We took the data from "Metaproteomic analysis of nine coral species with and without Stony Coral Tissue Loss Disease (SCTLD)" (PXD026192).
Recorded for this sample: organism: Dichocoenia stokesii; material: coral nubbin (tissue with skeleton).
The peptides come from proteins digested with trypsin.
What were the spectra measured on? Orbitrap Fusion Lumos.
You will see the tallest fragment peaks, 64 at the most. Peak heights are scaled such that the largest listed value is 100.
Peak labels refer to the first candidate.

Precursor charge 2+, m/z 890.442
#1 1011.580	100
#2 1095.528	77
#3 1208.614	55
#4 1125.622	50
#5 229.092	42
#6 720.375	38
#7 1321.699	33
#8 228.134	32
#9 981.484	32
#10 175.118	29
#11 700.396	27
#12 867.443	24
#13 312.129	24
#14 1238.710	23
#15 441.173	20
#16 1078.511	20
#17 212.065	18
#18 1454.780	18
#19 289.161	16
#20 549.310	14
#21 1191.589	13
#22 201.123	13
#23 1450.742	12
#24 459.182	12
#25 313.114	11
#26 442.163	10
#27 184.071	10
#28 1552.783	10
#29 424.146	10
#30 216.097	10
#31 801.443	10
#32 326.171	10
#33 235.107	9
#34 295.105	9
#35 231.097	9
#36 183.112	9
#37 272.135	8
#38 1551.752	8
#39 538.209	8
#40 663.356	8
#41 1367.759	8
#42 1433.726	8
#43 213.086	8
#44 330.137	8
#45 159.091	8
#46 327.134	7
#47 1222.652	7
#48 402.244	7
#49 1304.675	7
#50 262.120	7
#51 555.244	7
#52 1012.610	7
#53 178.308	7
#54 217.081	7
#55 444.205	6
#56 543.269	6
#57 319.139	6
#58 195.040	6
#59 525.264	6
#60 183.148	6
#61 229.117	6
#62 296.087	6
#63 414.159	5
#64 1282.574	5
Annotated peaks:
y(9): 1095.528
y(10): 1208.614
b(2): 229.092
y(6): 720.375
y(11): 1321.699
internal LN: 228.134
y(8): 981.484
y(1): 175.118
y(7): 867.443
b(3)-18: 312.129
b(4)-18: 441.173
y(9)-17: 1078.511
b(2)-17: 212.065
y(2): 289.161
y(4): 549.310
y(10)-17: 1191.589
y(12): 1450.742
b(4): 459.182
b(3)-17: 313.114
internal NT: 216.097
internal TE: 231.097
y(2)-17: 272.135
y(5): 663.356
internal TE-18: 213.086
b(3): 330.137
y(3): 402.244
y(11)-17: 1304.675
internal NF: 262.120
b(5)-17: 555.244
internal NFG: 319.139
Ranking:
* NNTELLNNFGNFINR: confident, 99%
PTMs: none
Theoretical neutral mass: 1778.8700 Da
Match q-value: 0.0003
Observed mass: 1778.869 Da
Stretches of unproven order: none